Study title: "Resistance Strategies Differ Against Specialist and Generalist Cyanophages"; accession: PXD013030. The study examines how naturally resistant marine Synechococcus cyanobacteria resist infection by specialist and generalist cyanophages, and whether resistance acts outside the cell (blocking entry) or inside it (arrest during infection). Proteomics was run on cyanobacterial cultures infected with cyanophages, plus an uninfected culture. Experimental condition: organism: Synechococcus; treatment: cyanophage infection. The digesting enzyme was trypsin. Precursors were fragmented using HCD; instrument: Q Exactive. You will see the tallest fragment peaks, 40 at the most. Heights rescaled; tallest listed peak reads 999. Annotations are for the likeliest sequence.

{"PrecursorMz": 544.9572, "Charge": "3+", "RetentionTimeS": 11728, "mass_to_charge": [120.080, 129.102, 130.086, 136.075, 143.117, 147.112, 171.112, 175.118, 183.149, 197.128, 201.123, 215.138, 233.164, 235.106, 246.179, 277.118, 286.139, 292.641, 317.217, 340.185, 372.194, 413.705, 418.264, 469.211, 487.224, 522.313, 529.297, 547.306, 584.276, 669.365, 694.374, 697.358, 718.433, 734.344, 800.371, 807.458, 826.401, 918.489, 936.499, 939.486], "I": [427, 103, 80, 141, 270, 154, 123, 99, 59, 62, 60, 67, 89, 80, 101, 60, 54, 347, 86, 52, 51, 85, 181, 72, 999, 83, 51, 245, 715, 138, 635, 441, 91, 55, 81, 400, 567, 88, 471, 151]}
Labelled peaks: 147.112 -> y1 +K, 246.179 -> y2 +V, 317.217 -> y3 +A, 418.264 -> y4 +T, 547.306 -> y5 +E, 694.374 -> y6 +F, 807.458 -> y7 +L, 936.499 -> y8 +E, 372.194 -> b4, 487.224 -> b5 +D, 584.276 -> b6 +P, 292.641 -> b6^2+, 697.358 -> b7 +L, 826.401 -> b8 +E, 413.705 -> b8^2+, 939.486 -> b9 +L, 129.102 -> y1-18, 130.086 -> y1-17, 201.123 -> y4-17^2+, 529.297 -> y5-18, 918.489 -> y8-18, 469.211 -> b5-18, 669.365 -> a7, 143.117 -> int. AV-28, 171.112 -> int. AV, 277.118 -> int. FE, 340.185 -> int. PLE, 120.080 -> immonium F
Candidate: RTGGDPLELFETAVK
Confidence: near certain, 99%
Could also be: none
PTMs: none; Theoretical neutral mass: 1631.8519 Da; Precursor error: -1.3 ppm; Cleavages seen: 11 of 14; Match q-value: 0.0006; Neutral mass: 1631.850 Da; Termini: one end was not made by the enzyme